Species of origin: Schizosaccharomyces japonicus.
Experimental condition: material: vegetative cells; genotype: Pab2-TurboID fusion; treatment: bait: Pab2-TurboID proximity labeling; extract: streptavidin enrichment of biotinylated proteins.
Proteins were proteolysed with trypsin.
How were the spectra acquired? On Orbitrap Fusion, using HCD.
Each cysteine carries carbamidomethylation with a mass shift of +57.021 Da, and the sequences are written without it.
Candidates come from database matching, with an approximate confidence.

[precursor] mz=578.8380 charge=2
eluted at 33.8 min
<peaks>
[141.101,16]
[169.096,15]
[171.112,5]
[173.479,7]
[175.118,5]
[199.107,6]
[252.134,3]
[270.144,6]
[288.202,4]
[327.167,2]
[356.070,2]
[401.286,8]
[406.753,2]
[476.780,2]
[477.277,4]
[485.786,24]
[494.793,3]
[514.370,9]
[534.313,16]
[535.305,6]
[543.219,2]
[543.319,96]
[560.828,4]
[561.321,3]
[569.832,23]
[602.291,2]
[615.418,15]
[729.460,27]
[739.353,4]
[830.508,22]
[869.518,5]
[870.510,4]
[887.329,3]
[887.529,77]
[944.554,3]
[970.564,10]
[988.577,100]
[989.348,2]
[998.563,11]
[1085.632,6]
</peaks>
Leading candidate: APTGTNTLLLR
Probability correct: 99%
Formula: C50H89N15O16 | Precursor mass error: +0.2 ppm | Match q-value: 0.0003 | From protein: 60S ribosomal protein L18 (rpl18b, B6K3Y8) | Location: 132-142 | Measured neutral mass: 1155.661 Da | Order taken from the database: none
What each peak is: a2 (141.101), b2 (169.096), internal-PT-CO (171.112), y1 (175.118), internal-PT (199.107), b3-H2O (252.134), b3 (270.144), y2 (288.202), b4 (327.167), y3 (401.286), y7-H2O^2 (406.753), y9-H2O^2 (485.786), y9^2 (494.793), y4 (514.370), y10-H2O^2 (534.313), y10^2 (543.319), parent-H2O^2 (569.832), y5 (615.418), y6 (729.460), b8-NH3 (739.353), y7 (830.508), y8-H2O (869.518), y8-NH3 (870.510), y8 (887.529), y9-H2O (970.564), y9 (988.577), y10 (1085.632)